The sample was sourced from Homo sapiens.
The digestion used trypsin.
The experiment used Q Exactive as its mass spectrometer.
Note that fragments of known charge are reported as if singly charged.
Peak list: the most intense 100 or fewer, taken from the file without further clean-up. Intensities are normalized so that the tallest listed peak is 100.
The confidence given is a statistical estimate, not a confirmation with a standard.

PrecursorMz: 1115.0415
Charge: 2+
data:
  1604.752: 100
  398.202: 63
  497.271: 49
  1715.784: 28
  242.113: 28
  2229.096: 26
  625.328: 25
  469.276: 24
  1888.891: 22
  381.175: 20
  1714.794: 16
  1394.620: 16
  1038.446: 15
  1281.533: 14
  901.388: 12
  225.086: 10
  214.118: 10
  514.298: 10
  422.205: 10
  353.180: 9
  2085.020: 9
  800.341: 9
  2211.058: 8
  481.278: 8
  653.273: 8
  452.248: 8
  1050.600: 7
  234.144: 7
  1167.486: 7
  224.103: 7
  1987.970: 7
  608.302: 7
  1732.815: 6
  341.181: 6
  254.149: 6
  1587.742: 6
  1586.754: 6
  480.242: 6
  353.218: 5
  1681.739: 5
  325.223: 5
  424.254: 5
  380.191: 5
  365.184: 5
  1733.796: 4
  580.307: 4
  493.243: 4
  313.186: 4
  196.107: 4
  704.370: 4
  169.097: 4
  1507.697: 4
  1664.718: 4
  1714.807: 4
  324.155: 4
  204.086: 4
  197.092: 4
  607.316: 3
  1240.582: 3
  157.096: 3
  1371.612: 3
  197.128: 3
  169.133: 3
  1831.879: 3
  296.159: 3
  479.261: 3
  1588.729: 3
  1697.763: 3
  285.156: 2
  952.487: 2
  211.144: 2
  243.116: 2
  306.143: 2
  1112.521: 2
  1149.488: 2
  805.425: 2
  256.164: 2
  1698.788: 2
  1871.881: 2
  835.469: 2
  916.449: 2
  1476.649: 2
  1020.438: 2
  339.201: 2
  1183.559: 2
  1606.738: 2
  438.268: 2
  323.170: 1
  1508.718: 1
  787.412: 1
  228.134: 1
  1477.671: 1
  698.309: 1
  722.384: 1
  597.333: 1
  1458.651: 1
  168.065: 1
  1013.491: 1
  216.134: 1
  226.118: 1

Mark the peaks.
157.096  VG internal
169.133  PV-CO internal
197.128  PV internal
211.144  PI internal
214.118  a2
216.134  y2-H2O
224.103  b2-H2O
226.118  QP internal
228.134  VQ internal
234.144  y2
242.113  b2
243.116  b2 isotope
254.149  PVG internal
256.164  VGV internal
285.156  GVQ internal
313.186  a3
323.170  b3-H2O
339.201  QPI internal
341.181  b3
353.218  PVGV internal
365.184  y3
380.191  b4-H2O
398.202  b4
422.205  y4
438.268  VQPI internal
469.276  a5
479.261  b5-H2O
481.278  PVGVQ internal
493.243  y5
497.271  b5
597.333  a6
607.316  b6-H2O
608.302  b6-NH3
625.328  b6
653.273  y6
704.370  b7-H2O
722.384  b7
800.341  y7
835.469  b8
901.388  y8
916.449  y16²⁺
1020.438  y9-H2O
1038.446  y9
1149.488  y10-H2O
1167.486  y10
1281.533  y11
1394.620  y12
1507.697  y13
1586.754  y14-H2O
1604.752  y14
1714.807  y15-H2O
1715.784  y15-NH3
1732.815  y15
1831.879  y16
1871.881  y17-NH3
1888.891  y17
1987.970  y18
2085.020  y19

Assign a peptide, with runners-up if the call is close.
[Carbamidomethyl]-SPVGVQPILNEHTFC[Carbamidomethyl]AGMSK - 90%

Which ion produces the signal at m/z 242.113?
m/z 242.113 is b2: the first 2 residues (SP), charge 1+.

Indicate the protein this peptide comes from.
Haptoglobin (HP, P00738), residues 326 to 345.